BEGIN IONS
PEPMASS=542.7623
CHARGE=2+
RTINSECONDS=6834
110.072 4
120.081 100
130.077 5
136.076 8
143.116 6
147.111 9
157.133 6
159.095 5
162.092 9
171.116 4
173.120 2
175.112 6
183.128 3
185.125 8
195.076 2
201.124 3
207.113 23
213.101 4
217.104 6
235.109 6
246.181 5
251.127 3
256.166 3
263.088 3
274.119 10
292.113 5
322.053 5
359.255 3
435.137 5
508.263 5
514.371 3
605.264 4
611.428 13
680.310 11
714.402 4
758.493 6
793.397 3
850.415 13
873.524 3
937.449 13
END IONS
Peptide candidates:
1) FSGLGDC(mmts)LVK (high, 99%)
PTMs: methylthio (MMTS) blocking on C7; Elemental formula: C47H77N11O14S2; Monoisotopic mass: 1083.5093 Da; Share of listed intensity explained: 62%; Backbone bonds with an ion: 7 of 9; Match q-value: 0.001
Peak assignments:
  120.081 imm(F)
  147.111 y1
  207.113 a2
  235.109 b2
  246.181 y2
  263.088 C(mmts)L internal
  274.119 b3-H2O
  322.053 GDC(mmts) internal
  435.137 LGDC(mmts) internal
  508.263 y4
  680.310 y6
  793.397 y7
  850.415 y8
  937.449 y9

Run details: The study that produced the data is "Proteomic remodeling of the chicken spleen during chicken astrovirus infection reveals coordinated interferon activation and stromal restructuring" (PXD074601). Derived from Gallus gallus. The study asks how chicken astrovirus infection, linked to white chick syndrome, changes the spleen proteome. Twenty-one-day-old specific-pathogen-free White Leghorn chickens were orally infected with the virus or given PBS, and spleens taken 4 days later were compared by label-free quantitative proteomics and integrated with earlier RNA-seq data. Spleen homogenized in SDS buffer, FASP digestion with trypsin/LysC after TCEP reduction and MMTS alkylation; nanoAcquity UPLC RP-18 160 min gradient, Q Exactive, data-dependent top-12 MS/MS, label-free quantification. Conditions of this sample: strain: specific-pathogen-free White Leghorn; material: spleen; time: 4 days post-infection. Digestion was done with trypsin. Run on Q Exactive.